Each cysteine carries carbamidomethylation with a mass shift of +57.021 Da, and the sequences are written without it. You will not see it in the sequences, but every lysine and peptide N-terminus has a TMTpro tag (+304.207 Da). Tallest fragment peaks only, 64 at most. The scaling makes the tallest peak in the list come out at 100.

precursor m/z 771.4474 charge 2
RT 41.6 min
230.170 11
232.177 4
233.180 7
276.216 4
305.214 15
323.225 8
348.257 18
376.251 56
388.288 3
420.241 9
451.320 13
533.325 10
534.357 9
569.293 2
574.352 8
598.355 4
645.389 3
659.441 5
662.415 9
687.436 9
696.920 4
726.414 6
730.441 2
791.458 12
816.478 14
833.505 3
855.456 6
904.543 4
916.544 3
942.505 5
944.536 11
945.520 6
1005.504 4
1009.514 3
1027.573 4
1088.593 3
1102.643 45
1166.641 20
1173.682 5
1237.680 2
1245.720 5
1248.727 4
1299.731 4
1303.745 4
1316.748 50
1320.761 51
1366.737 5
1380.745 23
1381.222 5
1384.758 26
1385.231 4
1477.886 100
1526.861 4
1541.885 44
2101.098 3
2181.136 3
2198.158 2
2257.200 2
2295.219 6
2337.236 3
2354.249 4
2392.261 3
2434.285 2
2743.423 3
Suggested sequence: APTIEQM[+15.9949]K [firm]
Formula: C55[13C]14H118N12[15N]4O20S; Theoretical neutral mass: 1540.8780 Da; Mass error: +1.4 ppm; Bonds covered: 6 of 7; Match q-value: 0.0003; Precursor neutral mass: 1540.880 Da; Order not fixed by the main ion series: P2-T3
Labelled peaks:
230.170 11 unknown
232.177 4 unknown
233.180 7 unknown
276.216 4 unknown
305.214 15 cleaved tag
323.225 8 unknown
348.257 18 a1
376.251 56 b1
388.288 3 unknown
420.241 9 unknown
451.320 13 y1
533.325 10 unknown
534.357 9 y2-CH4SO
569.293 2 PTIEQ internal
574.352 8 b3
598.355 4 y2
645.389 3 unknown
659.441 5 a4
662.415 9 y3-CH4SO
687.436 9 b4
696.920 4 unknown
726.414 6 y3
730.441 2 unknown
791.458 12 y4-CH4SO
816.478 14 b5
833.505 3 unknown
855.456 6 y4
904.543 4 y5-CH4SO
916.544 3 a6
942.505 5 unknown
944.536 11 b6
945.520 6 unknown
1005.504 4 unknown
1009.514 3 unknown
1027.573 4 b7-CH4SO
1088.593 3 unknown
1102.643 45 y7-CH4SO
1166.641 20 y7
1173.682 5 unknown
1237.680 2 unknown
1245.720 5 unknown
1248.727 4 unknown
1299.731 4 unknown
1303.745 4 unknown
1316.748 50 unknown
1320.761 51 unknown
1366.737 5 unknown
1380.745 23 unknown
1381.222 5 unknown
1384.758 26 unknown
1385.231 4 unknown
1477.886 100 unknown
1526.861 4 unknown
1541.885 44 parent
2101.098 3 unknown
2181.136 3 unknown
2198.158 2 unknown
2257.200 2 unknown
2295.219 6 unknown
2337.236 3 unknown
2354.249 4 unknown
2392.261 3 unknown
2434.285 2 unknown
2743.423 3 unknown

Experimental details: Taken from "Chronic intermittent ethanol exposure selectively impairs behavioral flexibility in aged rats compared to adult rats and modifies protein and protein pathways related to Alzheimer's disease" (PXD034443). The material is from Rattus norvegicus. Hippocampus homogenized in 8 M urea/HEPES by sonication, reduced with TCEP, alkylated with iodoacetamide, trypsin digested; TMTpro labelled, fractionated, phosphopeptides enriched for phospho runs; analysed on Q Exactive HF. Sample conditions: material: hippocampus; time: aged (70 weeks old at start); tmt mix: ethanol gavage and water gavage rats; fraction: 17. The proteins had been digested by trypsin. MS instrument: Q Exactive HF.